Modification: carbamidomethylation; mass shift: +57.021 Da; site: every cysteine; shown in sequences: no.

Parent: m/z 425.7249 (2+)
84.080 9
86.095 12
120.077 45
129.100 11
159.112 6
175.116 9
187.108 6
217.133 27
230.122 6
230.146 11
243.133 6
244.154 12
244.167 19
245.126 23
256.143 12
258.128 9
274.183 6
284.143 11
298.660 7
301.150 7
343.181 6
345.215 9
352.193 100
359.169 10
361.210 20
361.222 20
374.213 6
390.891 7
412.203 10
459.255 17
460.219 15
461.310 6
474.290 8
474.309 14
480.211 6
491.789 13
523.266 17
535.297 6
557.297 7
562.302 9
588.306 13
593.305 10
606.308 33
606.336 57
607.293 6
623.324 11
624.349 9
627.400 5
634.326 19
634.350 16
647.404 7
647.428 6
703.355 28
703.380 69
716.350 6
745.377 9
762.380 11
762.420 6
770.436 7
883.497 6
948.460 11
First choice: FPFNTPK (0.99)
Modified residues: none; Elemental formula: C42H59N9O10; Source protein: Asparagine synthetase [glutamine-hydrolyzing] (ASNS, P08243); Location: 505-511; Protein's organism: Homo sapiens; Precursor neutral mass: 849.435 Da; Order not shown by the fragments: P6-K7
Matched peaks:
84.080 9 K-NH3 immonium
86.095 12 unknown
120.077 45 unknown
129.100 11 unknown
159.112 6 unknown
175.116 9 unknown
187.108 6 unknown
217.133 27 a2
230.122 6 unknown
230.146 11 unknown
243.133 6 unknown
244.154 12 unknown
244.167 19 y2
245.126 23 b2
256.143 12 unknown
258.128 9 unknown
274.183 6 unknown
284.143 11 unknown
298.660 7 unknown
301.150 7 unknown
343.181 6 y6-H2O++
345.215 9 y3
352.193 100 y6++
359.169 10 unknown
361.210 20 unknown
361.222 20 unknown
374.213 6 unknown
390.891 7 unknown
412.203 10 unknown
459.255 17 y4
460.219 15 internal PFNT
461.310 6 unknown
474.290 8 unknown
474.309 14 unknown
480.211 6 unknown
491.789 13 unknown
523.266 17 unknown
535.297 6 unknown
557.297 7 unknown
562.302 9 unknown
588.306 13 y5-H2O
593.305 10 unknown
606.308 33 unknown
606.336 57 y5
607.293 6 b5
623.324 11 unknown
624.349 9 unknown
627.400 5 unknown
634.326 19 unknown
634.350 16 unknown
647.404 7 unknown
647.428 6 unknown
703.355 28 unknown
703.380 69 y6
716.350 6 unknown
745.377 9 unknown
762.380 11 unknown
762.420 6 unknown
770.436 7 unknown
883.497 6 unknown
948.460 11 unknown

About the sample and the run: Species of origin: Homo sapiens. The sample was digested using trypsin. Recorded on TripleTOF 5600.